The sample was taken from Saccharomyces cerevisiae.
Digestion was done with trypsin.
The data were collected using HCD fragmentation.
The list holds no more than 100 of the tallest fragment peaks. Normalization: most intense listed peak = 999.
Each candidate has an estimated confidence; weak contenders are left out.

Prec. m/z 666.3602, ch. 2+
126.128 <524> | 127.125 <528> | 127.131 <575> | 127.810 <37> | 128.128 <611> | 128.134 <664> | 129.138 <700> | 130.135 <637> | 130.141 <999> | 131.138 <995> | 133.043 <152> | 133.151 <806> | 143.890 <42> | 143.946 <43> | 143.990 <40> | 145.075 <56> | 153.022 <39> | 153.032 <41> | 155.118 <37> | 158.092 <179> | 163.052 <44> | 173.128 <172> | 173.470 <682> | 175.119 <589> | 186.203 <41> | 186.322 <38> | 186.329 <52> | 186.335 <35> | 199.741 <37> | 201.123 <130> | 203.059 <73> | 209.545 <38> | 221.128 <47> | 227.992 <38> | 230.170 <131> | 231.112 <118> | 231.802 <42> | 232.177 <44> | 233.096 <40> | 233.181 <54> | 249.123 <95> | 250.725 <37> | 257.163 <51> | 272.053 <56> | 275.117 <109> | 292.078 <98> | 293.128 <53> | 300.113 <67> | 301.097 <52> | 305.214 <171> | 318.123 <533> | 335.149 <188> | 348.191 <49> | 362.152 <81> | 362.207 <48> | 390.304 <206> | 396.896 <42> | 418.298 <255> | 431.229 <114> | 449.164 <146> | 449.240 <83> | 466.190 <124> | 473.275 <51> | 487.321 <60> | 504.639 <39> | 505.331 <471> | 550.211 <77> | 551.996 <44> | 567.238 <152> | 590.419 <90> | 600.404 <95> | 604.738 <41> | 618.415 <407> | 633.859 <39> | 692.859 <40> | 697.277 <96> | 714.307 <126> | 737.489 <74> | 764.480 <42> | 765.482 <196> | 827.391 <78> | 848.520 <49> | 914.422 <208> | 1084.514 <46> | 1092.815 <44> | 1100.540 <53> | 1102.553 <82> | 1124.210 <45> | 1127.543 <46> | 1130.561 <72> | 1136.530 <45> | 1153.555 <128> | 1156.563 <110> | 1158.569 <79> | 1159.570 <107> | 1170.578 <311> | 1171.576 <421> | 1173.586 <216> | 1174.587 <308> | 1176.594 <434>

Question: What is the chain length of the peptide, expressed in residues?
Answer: 8 amino acid residues.

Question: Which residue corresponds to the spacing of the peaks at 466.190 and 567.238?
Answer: The gap amounts to 101.048; the matching residue is threonine (T) at residue mass 101.048.

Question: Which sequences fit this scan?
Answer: [iTRAQ8plex]-LSIFTMC[Carbamidomethyl]R
How sure: 99%

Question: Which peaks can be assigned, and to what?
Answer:
133.043	Imm-C(cam)
158.092	y1-17
175.119	y1
275.117	y4-18^2
305.214	cleaved tag
318.123	y2-17
335.149	y2
348.191	int. SIF
362.207	int. IFT
390.304	a1
418.298	b1
449.164	y3-17
449.240	int. SIFT
466.190	y3
487.321	b2-18
505.331	b2
550.211	y4-17
567.238	y4
590.419	a3
600.404	b3-18
618.415	b3
697.277	y5-17
714.307	y5
737.489	a4
765.482	b4
827.391	y6
848.520	b5-18
914.422	y7

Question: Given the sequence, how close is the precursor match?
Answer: Calculated m/z: 666.3595; error: +1.1 ppm.